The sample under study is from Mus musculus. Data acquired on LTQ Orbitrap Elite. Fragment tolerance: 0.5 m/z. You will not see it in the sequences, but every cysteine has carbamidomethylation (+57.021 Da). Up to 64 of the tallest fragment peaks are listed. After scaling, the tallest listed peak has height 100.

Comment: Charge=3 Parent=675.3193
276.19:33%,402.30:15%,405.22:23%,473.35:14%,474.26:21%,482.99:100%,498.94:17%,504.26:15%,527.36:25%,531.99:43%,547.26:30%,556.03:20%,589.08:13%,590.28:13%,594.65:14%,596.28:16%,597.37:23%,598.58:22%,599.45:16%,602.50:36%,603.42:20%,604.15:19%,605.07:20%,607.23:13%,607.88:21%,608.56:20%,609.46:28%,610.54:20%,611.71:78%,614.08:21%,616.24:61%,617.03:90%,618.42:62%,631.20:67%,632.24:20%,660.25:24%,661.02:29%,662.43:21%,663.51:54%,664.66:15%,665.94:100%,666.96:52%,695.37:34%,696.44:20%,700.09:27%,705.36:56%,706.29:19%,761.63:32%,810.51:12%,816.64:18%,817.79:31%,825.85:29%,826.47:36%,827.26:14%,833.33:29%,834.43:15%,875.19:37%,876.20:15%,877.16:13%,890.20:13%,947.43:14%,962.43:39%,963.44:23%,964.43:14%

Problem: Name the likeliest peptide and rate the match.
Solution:
1) RKLEVS(+79.97)PGDEQSNVETR | 0.99

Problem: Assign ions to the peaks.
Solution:
276.19 → y2+
405.22 → y3+
474.26 → b8++
482.99 → b9-H3PO4++
504.26 → y4+
527.36 → b4+
531.99 → b9++
547.26 → b10-H3PO4++
596.28 → b10++
616.24 → y11++
618.42 → y5+
660.25 → b11++
705.36 → y6+
706.29 → y6+ isotope
761.63 → b14-H3PO4++
810.51 → b14++
833.33 → y7+
834.43 → y7+ isotope
875.19 → b15++
947.43 → b8+
962.43 → y8+
963.44 → y8+ isotope

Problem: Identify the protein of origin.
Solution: Guanine nucleotide-binding protein-like 3 (Gnl3, Q8CI11), residues 90 to 106.

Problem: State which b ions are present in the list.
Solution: b4, b8, b9, b10, b11, b14 and b15.